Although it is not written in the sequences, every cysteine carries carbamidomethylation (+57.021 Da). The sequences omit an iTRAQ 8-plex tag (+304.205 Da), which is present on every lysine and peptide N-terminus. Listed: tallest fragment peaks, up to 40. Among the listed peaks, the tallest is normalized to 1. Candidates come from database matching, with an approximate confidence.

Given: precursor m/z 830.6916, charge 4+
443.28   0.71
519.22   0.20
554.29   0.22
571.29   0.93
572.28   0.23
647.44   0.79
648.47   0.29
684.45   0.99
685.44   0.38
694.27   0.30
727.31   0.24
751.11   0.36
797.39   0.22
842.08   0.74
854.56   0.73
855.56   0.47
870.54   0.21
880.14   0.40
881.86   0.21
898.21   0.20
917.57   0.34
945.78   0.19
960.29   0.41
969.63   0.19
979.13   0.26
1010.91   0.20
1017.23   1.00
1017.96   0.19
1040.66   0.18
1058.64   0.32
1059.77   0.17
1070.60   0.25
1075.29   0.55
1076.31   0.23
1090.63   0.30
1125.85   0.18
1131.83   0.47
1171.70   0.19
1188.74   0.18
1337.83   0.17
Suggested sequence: TLQPNSLLEEEHVREVATDGLLQGNPR
P(correct): 99%
Lower-ranked matches: nothing close
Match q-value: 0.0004; Protein: peptidylprolyl isomerase (Fkbp15, A0A8I6A7U0); Protein positions: 1065-1091; Measured neutral mass: 3318.737 Da; Stretches of unproven order: T1-Q3, P4-L7, H12-V13, R14-E15, P26-R27
Assignments: 443.28 y4, 554.29 y5-NH3, 571.29 y5, 572.28 y5 13C, 647.44 b3, 648.47 b3 13C, 684.45 y6, 694.27 b15(3+), 727.31 b16(3+), 751.11 b17(3+), 797.39 y7, 842.08 b20(3+), 854.56 y8, 855.56 y8 13C, 881.86 y16(2+), 898.21 b13(2+), 917.57 b22(3+) or a6, 969.63 y9, 979.13 b24(3+), 1010.91 y18(2+) or b25-H2O(3+), 1017.23 b25(3+), 1040.66 b7-H2O or b15(2+), 1058.64 b7, 1059.77 b7 13C, 1070.60 y10, 1075.29 y19(2+), 1125.85 b17(2+), 1131.83 y20(2+), 1171.70 b8

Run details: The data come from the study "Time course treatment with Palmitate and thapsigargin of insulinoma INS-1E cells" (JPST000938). The sample originates from Rattus rattus. Conditions of this sample: material: INS-1E insulinoma cells; strain: INS-1E. Peptides were produced with trypsin as the protease. Acquisition: CID on LTQ Orbitrap Velos. Fragment masses are of low resolution, good to about 0.5 m/z.